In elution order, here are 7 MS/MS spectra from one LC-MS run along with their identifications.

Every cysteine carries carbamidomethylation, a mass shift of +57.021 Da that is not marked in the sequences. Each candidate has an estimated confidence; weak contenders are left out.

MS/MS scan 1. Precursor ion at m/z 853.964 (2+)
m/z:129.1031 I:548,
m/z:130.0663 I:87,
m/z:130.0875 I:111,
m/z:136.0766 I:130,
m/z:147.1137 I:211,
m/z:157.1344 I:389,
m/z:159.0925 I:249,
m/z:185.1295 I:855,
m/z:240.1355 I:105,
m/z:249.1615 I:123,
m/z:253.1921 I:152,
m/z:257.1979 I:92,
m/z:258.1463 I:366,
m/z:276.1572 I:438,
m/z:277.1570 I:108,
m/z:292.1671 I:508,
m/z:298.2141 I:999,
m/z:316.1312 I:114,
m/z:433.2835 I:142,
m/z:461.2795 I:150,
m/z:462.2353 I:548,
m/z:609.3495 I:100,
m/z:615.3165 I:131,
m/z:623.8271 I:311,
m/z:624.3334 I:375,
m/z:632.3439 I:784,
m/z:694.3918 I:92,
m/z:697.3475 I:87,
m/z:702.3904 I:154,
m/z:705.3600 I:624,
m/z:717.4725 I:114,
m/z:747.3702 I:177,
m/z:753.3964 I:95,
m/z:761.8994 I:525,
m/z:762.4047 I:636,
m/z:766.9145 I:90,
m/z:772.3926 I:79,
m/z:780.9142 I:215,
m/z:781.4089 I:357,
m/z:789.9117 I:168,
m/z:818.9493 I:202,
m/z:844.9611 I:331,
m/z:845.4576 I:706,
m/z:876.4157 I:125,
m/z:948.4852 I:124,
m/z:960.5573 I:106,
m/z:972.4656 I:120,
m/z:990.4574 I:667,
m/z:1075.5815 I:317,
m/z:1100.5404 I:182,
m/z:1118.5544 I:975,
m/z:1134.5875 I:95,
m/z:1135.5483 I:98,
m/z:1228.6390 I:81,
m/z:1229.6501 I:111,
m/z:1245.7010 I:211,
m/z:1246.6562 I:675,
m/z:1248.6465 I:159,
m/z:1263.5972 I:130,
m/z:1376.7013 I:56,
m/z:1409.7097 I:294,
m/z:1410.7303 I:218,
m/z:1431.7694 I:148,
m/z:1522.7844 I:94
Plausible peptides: {"ALLYKKNEDGLWEK": 0.99}
Modifications: none
Chemical formula: C79H123N19O23
Backbone bonds with an ion: 11 of 13
Source protein: Protein N-terminal asparagine amidohydrolase (NTAN1, Q96AB6)
Neutral mass: 1705.913 Da
Order taken from the database: A1-L2, G10-L11
Interpreted peaks:
- 147.11: y1
- 276.16: y2
- 462.24: y3
- 632.34: y5
- 747.37: y6
- 876.42: y7
- 990.46: y8
- 1118.55: y9
- 1246.66: y10
- 623.83: y10²⁺
- 1409.71: y11
- 705.36: y11²⁺
- 1522.78: y12
- 761.90: y12²⁺
- 185.13: b2
- 298.21: b3
- 461.28: b4
- 717.47: b6
- 960.56: b8
- 1075.58: b9
- 1245.70: b11
- 1431.77: b12
- 780.91: b13²⁺
- 129.10: y1-H2O
- 130.09: y1-NH3
- 258.15: y2-H2O
- 615.32: y5-NH3
- 1100.54: y9-H2O
- 1228.64: y10-H2O
- 753.40: y12-NH3²⁺
- 772.39: b13-NH3²⁺
- 157.13: a2
- 433.28: a4
- 844.96: prec-H2O²⁺
- 845.46: prec-NH3²⁺
- 249.16: LY-CO internal
- 257.20: KK internal
- 277.16: LY internal
- 292.17: YK internal
- 316.13: WE internal
- 136.08: imm Y
- 159.09: imm W
- 624.33: y10²⁺ M+1
- 762.40: y12²⁺ M+1
- 781.41: b13²⁺ M+1
- 1229.65: y10-H2O M+1

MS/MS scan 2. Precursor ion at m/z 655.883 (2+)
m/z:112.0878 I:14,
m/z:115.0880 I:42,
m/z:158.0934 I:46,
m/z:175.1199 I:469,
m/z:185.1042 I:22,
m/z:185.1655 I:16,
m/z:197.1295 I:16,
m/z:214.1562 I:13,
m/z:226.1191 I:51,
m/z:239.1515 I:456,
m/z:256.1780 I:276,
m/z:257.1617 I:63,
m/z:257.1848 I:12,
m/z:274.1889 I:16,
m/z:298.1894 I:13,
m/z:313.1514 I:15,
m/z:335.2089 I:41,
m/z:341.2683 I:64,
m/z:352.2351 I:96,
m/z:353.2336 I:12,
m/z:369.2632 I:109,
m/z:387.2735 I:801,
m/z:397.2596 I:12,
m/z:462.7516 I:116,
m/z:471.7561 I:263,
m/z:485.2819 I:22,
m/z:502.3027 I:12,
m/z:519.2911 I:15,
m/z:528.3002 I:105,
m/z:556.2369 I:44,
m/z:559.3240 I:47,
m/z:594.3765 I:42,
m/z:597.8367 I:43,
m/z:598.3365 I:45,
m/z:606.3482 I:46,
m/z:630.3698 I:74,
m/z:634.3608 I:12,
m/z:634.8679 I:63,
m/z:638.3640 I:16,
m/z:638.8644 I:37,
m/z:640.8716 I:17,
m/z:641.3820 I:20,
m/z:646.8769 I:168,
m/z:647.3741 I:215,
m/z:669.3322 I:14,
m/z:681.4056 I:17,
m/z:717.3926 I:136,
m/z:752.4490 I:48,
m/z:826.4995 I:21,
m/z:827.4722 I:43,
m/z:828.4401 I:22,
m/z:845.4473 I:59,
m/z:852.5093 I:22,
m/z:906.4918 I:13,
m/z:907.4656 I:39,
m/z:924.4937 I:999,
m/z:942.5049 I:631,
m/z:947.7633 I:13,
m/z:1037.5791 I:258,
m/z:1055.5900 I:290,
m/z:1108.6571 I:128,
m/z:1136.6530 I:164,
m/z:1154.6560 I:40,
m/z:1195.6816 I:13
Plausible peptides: {"VRLPQSAGDLVR": 0.99}
Modifications: none
Chemical formula: C56H99N19O17
Backbone bonds with an ion: 11 of 11
Source protein: Protein N-terminal asparagine amidohydrolase (NTAN1, Q96AB6)
Neutral mass: 1309.751 Da
Order taken from the database: none
Interpreted peaks:
- 175.12: y1
- 274.19: y2
- 387.27: y3
- 502.30: y4
- 559.32: y5
- 717.39: y7
- 845.45: y8
- 942.50: y9
- 471.76: y9²⁺
- 1055.59: y10
- 528.30: y10²⁺
- 606.35: y11²⁺
- 256.18: b2
- 369.26: b3
- 594.38: b5
- 681.41: b6
- 752.45: b7
- 924.49: b9
- 462.75: b9²⁺
- 1037.58: b10
- 519.29: b10²⁺
- 1136.65: b11
- 158.09: y1-NH3
- 257.16: y2-NH3
- 597.84: y11-NH3²⁺
- 239.15: b2-NH3
- 352.24: b3-NH3
- 906.49: b9-H2O
- 907.47: b9-NH3
- 341.27: a3
- 1108.66: a11
- 646.88: prec-H2O²⁺
- 647.37: prec-NH3²⁺
- 226.12: PQ internal
- 313.15: PQS internal
- 556.24: PQSAGD internal
- 112.09: imm R-NH3
- 598.34: y11-NH3²⁺ M+1

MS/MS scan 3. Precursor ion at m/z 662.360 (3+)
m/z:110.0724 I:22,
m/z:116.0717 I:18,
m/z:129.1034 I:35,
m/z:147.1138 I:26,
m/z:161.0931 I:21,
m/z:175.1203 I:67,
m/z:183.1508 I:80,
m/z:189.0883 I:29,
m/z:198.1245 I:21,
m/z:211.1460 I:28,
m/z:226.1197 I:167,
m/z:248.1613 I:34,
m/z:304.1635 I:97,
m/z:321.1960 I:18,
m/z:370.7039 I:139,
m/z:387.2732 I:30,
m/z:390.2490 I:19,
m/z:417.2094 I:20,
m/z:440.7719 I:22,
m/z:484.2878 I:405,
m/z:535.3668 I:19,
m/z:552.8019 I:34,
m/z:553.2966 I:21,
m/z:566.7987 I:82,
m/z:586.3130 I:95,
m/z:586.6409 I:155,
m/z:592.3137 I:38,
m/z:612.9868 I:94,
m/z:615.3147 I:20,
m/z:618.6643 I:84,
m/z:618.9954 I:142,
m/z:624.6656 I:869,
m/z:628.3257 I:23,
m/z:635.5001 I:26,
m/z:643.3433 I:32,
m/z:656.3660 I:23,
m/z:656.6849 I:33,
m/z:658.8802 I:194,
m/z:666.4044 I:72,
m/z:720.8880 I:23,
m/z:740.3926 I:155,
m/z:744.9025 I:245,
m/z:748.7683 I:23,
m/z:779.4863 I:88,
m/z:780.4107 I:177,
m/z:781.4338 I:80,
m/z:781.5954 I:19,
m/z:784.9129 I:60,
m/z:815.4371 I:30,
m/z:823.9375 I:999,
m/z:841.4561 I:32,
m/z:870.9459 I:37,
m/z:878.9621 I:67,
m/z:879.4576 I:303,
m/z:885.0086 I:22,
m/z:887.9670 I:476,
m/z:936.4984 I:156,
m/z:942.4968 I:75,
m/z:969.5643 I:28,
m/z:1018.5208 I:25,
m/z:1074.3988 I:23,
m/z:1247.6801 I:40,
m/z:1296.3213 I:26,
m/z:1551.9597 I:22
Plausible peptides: {"LPQSAGDLVRAHPPLEER": 0.99}
Modifications: none
Chemical formula: C86H141N27O27
Backbone bonds with an ion: 11 of 17
Source protein: Protein N-terminal asparagine amidohydrolase (NTAN1, Q96AB6)
Neutral mass: 1984.058 Da
Order taken from the database: G6-D7, L8-V9, R10-H12, P14-E16
Interpreted peaks:
- 175.12: y1
- 304.16: y2
- 643.34: y5
- 740.39: y6
- 370.70: y6²⁺
- 552.80: y9²⁺
- 658.88: y11²⁺
- 744.90: y13²⁺
- 780.41: y14²⁺
- 823.94: y15²⁺
- 887.97: y16²⁺
- 592.31: y16³⁺
- 936.50: y17²⁺
- 624.67: y17³⁺
- 211.15: b2
- 841.46: b16²⁺
- 815.44: y15-NH3²⁺
- 878.96: y16-H2O²⁺
- 879.46: y16-NH3²⁺
- 321.20: b3-H2O
- 183.15: a2
- 656.37: prec-H2O³⁺
- 656.68: prec-NH3³⁺
- 198.12: PQ-CO internal
- 226.12: PQ internal
- 484.29: DLVR internal
- 110.07: imm H

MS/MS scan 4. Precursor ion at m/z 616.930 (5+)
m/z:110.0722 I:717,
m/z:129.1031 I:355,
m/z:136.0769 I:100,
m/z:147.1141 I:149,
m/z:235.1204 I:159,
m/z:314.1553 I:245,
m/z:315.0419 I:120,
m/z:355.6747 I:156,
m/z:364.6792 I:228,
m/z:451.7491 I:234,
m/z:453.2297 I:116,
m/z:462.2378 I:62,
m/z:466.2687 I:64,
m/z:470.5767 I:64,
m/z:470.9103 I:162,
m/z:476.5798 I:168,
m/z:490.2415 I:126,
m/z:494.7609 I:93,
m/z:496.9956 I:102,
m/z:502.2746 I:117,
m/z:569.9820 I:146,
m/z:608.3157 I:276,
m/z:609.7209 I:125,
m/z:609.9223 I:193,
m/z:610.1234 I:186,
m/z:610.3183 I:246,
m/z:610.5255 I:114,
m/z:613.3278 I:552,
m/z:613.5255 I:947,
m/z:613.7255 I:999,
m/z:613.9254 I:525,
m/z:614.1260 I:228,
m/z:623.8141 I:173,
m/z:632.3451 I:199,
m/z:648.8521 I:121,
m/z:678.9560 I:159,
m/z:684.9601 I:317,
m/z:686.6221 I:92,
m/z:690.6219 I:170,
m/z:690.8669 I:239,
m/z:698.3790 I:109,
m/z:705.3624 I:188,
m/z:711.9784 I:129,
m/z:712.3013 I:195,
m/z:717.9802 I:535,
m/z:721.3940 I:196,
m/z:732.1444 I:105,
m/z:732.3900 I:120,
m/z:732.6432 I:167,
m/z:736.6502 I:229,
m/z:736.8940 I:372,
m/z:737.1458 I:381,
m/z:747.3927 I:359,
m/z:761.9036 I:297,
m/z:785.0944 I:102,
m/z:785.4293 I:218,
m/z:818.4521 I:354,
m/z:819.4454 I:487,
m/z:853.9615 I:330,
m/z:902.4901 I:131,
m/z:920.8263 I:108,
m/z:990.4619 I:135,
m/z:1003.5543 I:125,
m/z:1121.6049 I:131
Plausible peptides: {"HPSPAHTLFSGNKALLYKKNEDGLWEK": 0.99}
Modifications: none
Chemical formula: C141H214N38O40
Backbone bonds with an ion: 16 of 26
Source protein: Protein N-terminal asparagine amidohydrolase (NTAN1, Q96AB6)
Neutral mass: 3079.614 Da
Order taken from the database: H1-P2, S3-A5, G11-N12, Y17-K19, N20-D22, G23-L24, W25-E26
Interpreted peaks:
- 147.11: y1
- 462.24: y3
- 632.35: y5
- 990.46: y8
- 705.36: y11²⁺
- 470.58: y11³⁺
- 761.90: y12²⁺
- 818.45: y13²⁺
- 853.96: y14²⁺
- 1003.55: y17²⁺
- 698.38: y18³⁺
- 747.39: y19³⁺
- 785.09: y20³⁺
- 235.12: b2
- 490.24: b5
- 314.16: b6²⁺
- 364.68: b7²⁺
- 494.76: b9²⁺
- 623.81: b12²⁺
- 129.10: y1-H2O
- 355.67: b7-H2O²⁺
- 613.33: prec-H2O⁵⁺
- 613.53: prec-NH3⁵⁺
- 110.07: imm H
- 136.08: imm Y
- 613.73: prec-NH3⁵⁺ M+1
- 613.93: prec-NH3⁵⁺ M+2
- 614.13: prec-NH3⁵⁺ M+3
- 785.43: y20³⁺ M+1

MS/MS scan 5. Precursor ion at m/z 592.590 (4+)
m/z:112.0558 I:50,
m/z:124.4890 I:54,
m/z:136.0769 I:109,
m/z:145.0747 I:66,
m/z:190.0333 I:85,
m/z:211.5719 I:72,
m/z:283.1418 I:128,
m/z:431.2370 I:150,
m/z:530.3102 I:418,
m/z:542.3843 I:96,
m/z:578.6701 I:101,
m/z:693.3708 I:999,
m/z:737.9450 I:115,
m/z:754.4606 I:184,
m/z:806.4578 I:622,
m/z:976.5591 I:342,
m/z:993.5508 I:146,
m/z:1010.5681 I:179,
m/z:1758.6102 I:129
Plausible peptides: {"LLRGQSVQQVGPQGLLYVQQR": 0.90}
Modifications: none
Chemical formula: C104H175N33O30
Backbone bonds with an ion: 7 of 20
Source protein: Protein N-terminal asparagine amidohydrolase (NTAN1, Q96AB6)
Neutral mass: 2366.331 Da
Order taken from the database: L1-V7, V10-Q13, G14-L15, Q19-R21
Interpreted peaks:
- 431.24: y3
- 530.31: y4
- 693.37: y5
- 806.46: y6
- 976.56: y8
- 754.46: b7
- 1010.57: b9
- 993.55: b9-NH3
- 283.14: GPQ internal
- 136.08: imm Y

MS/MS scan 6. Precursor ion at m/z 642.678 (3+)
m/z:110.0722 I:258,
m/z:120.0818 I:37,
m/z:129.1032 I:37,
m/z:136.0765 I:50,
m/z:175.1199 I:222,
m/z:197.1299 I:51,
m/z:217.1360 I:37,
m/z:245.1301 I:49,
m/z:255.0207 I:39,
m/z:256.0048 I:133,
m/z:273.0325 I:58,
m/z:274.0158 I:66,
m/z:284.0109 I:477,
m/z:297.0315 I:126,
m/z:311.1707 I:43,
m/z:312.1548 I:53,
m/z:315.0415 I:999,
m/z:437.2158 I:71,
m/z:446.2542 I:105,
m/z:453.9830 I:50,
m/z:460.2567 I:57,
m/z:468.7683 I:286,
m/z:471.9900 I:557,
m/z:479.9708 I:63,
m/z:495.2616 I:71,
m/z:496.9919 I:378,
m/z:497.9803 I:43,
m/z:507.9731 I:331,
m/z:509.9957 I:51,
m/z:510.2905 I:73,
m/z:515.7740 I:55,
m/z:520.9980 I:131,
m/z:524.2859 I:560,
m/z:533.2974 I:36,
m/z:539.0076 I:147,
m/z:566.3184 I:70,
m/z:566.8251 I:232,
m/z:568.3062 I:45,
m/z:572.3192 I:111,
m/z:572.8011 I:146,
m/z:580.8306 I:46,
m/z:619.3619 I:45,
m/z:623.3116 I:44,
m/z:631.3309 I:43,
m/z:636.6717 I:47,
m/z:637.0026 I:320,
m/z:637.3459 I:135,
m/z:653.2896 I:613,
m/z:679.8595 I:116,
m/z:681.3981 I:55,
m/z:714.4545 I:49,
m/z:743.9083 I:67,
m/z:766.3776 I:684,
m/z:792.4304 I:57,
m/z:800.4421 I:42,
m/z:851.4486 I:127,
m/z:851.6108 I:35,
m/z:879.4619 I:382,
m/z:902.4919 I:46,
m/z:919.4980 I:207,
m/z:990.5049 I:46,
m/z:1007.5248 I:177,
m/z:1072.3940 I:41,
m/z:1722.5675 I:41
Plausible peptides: {"[-17.0265]-QLSQKLTHQLLSEFDR": 0.99}
Modifications: cyclisation to pyroglutamate on the N-terminus
Chemical formula: C85H136N24O27
Backbone bonds with an ion: 12 of 15
Source protein: Protein N-terminal asparagine amidohydrolase (NTAN1, Q96AB6)
Neutral mass: 1925.012 Da
Order taken from the database: Q1-L2, S12-E13, F14-D15
Interpreted peaks:
- 175.12: y1
- 437.22: y3
- 653.29: y5
- 766.38: y6
- 879.46: y7
- 1007.52: y8
- 572.80: y9²⁺
- 623.31: y10²⁺
- 679.86: y11²⁺
- 743.91: y12²⁺
- 851.45: y14²⁺
- 312.15: b3
- 568.31: b5
- 681.40: b6
- 919.50: b8
- 460.26: b8²⁺
- 524.29: b9²⁺
- 580.83: b10²⁺
- 990.50: y8-NH3
- 495.26: y8-H2O²⁺
- 902.49: b8-NH3
- 515.77: b9-NH3²⁺
- 572.32: b10-NH3²⁺
- 197.13: a2
- 636.67: prec-H2O³⁺
- 637.00: prec-NH3³⁺
- 110.07: imm H
- 120.08: imm F

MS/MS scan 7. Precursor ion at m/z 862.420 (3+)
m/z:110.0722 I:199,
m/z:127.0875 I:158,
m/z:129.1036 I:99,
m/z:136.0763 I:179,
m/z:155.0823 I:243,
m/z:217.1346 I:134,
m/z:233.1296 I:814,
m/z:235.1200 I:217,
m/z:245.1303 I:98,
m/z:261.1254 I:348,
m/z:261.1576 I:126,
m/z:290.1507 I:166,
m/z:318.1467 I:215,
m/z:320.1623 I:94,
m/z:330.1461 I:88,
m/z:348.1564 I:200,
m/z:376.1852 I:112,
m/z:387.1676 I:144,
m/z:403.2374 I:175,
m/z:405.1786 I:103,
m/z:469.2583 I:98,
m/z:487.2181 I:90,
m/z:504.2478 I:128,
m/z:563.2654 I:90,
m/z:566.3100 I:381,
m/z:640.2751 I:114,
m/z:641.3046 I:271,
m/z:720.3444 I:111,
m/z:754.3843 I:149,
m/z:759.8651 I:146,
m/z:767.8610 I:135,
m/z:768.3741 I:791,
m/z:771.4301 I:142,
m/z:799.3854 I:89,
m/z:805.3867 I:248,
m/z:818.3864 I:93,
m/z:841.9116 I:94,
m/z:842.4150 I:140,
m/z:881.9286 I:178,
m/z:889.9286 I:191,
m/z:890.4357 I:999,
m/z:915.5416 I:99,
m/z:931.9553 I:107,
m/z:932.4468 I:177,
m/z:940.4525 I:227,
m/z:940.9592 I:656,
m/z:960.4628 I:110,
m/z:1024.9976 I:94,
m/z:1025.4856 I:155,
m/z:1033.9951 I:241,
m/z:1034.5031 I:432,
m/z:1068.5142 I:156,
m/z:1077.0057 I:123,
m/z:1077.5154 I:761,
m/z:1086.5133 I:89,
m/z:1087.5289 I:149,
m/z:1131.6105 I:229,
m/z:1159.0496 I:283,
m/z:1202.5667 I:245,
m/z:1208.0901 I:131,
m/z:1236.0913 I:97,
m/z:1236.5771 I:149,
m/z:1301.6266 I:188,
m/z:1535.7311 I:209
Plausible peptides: {"IGPYSWTPFPHVDFWLHQDDK": 0.90}
Modifications: none
Chemical formula: C125H165N29O32
Backbone bonds with an ion: 6 of 20
Source protein: Protein N-terminal asparagine amidohydrolase (NTAN1, Q96AB6)
Neutral mass: 2584.238 Da
Order taken from the database: P3-S5, W6-T7, F9-P10, H11-K21
Interpreted peaks:
- 720.34: y11²⁺
- 842.42: y13²⁺
- 1034.50: y16²⁺
- 1208.09: y19²⁺
- 1236.58: y20²⁺
- 805.39: b7
- 129.10: y1-H2O
- 487.22: y4-H2O
- 759.87: y12-H2O²⁺
- 881.93: y14-H2O²⁺
- 932.45: y15-H2O²⁺
- 1025.49: y16-H2O²⁺
- 110.07: imm H
- 136.08: imm Y

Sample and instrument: Derived from Homo sapiens. Protein cleavage by trypsin. MS/MS fragmentation: HCD.